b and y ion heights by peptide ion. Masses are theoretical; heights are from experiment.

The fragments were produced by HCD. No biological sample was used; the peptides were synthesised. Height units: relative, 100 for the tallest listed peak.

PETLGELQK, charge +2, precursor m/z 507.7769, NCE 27
147.1128[15] [y(1)]
227.1026[57] [b(2)]
275.1714[10] [y(2)]
328.1503[26] [b(3)]
388.2554[12] [y(3)]
441.2344[8] [b(4)]
498.2558[9] [b(5)]
517.2980[4] [y(4)]
574.3195[38] [y(5)]
627.2985[16] [b(6)]
687.4036[22] [y(6)]
740.3825[8] [b(7)]
788.4512[100] [y(7)]
868.4411[6] [b(8)]
917.4938[36] [y(8)]

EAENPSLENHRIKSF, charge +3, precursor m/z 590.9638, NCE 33
166.0863[7] [y(1)]
201.0870[44] [b(2)]
330.1296[15] [b(3)]
381.2133[9] [y(3)]
572.3171[12] [y(9)^2]
615.8331[18] [y(10)^2]
650.3984[8] [y(5)]
664.3595[100] [y(11)^2]
721.3810[29] [y(12)^2]
785.9023[5] [y(13)^2]
787.4573[9] [y(6)]
901.5002[15] [y(7)]
1030.5428[14] [y(8)]
1143.6270[7] [y(9)]
1230.6589[6] [y(10)]

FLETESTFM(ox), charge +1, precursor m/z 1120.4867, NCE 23
166.0532[14] [y(1)]
261.1598[4] [b(2)]
313.1216[35] [y(2)]
390.2024[15] [b(3)]
414.1693[23] [y(3)]
491.2500[15] [b(4)]
501.2014[100] [y(4)]
620.2926[61] [b(5)]
630.2440[30] [y(5)]
707.3246[48] [b(6)]
731.2916[61] [y(6)]
808.3723[61] [b(7)]
860.3342[33] [y(7)]
955.4407[60] [b(8)]
973.4183[3] [y(8)]

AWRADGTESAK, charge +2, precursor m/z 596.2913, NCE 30
147.1128[100] [y(1)]
218.1499[67] [y(2)]
305.1819[100] [y(3)]
592.2937[67] [y(6)]
600.2889[100] [b(5)]
887.4006[100] [b(8)]
974.4326[67] [b(9)]
1045.4697[100] [b(10)]

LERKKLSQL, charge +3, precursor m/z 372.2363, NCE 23
132.1019[29] [y(1)]
243.1339[9] [b(2)]
328.2161[3] [b(5)^2]
384.7581[6] [b(6)^2]
428.2742[22] [b(7)^2]
436.7874[13] [y(7)^2]
492.3035[100] [b(8)^2]
501.3087[27] [y(8)^2]
527.3300[2] [b(4)]
655.4250[4] [b(5)]
768.5090[2] [b(6)]

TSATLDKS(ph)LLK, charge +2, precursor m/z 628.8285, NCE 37
147.1128[100] [y(1)]
189.0870[72] [b(2)]
260.1241[33] [b(3)]
260.1969[38] [y(2)]
361.1718[20] [b(4)]
373.2809[22] [y(3)]
448.7463[4] [y(7)^2]
589.2828[6] [b(6)]
668.3743[5] [y(5)]
717.3777[7] [b(7)]
783.4012[11] [y(6)]
896.4853[9] [y(7)]
997.5330[10] [y(8)]
1068.5701[7] [y(9)]

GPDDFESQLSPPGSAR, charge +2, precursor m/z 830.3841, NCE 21
175.1190[3] [y(1)]
246.1561[2] [y(2)]
270.1085[1] [b(3)]
333.1881[2] [y(3)]
385.1354[4] [b(4)]
390.2096[1] [y(4)]
487.2623[6] [y(5)]
532.2038[5] [b(5)]
584.3151[100] [y(6)]
661.2464[9] [b(6)]
671.3471[38] [y(7)]
748.2784[4] [b(7)]
784.4312[14] [y(8)]
876.3370[7] [b(8)]
912.4897[6] [y(9)]
989.4211[16] [b(9)]
999.5218[13] [y(10)]
1076.4531[42] [b(10)]
1128.5643[6] [y(11)]
1173.5059[2] [b(11)]
1275.6328[3] [y(12)]

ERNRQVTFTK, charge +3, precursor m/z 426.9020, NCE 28
147.1128[41] [y(1)]
248.1605[12] [y(2)]
278.6512[9] [b(4)^2]
342.6805[3] [b(5)^2]
392.2146[5] [b(6)^2]
442.7385[32] [b(7)^2]
496.2766[8] [y(4)]
497.2774[4] [y(8)^2]
516.2727[64] [b(8)^2]
566.7965[100] [b(9)^2]